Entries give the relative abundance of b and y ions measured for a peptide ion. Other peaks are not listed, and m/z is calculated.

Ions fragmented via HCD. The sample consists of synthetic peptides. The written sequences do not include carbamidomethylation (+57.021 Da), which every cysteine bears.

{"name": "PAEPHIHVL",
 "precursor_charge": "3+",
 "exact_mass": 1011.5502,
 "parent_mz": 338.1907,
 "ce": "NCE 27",
 "msms": [[132.102, 360, "y1"], [169.097, 350, "b2"], [231.170, 180, "y2"], [266.629, 100, "b5++"], [298.140, 350, "b3"], [309.690, 110, "y5++"], [323.171, 30, "b6++"], [358.216, 710, "y6++"], [368.229, 190, "y3"], [391.701, 1000, "b7++"], [395.193, 30, "b4"], [441.235, 90, "b8++"], [458.256, 100, "y8++"], [481.313, 120, "y4"], [532.251, 340, "b5"], [618.372, 130, "y5"], [645.336, 480, "b6"], [715.425, 310, "y6"], [782.394, 100, "b7"], [844.468, 10, "y7"]]}

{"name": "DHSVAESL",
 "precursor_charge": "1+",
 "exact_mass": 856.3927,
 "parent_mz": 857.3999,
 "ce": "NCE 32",
 "msms": [[219.134, 30, "y2"], [253.093, 1000, "b2"], [340.125, 740, "b3"], [419.214, 10, "y4"], [439.194, 270, "b4"], [510.231, 310, "b5"], [639.273, 190, "b6"], [726.305, 70, "b7"], [742.373, 30, "y7"]]}

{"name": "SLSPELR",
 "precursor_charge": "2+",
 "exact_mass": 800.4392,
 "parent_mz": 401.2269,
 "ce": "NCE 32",
 "msms": [[175.119, 160, "y1"], [201.123, 420, "b2"], [257.653, 350, "y4++"], [288.155, 50, "b3"], [288.203, 400, "y2"], [301.169, 40, "y5++"], [417.246, 150, "y3"], [514.298, 560, "y4"], [601.330, 1000, "y5"], [714.414, 10, "y6"]]}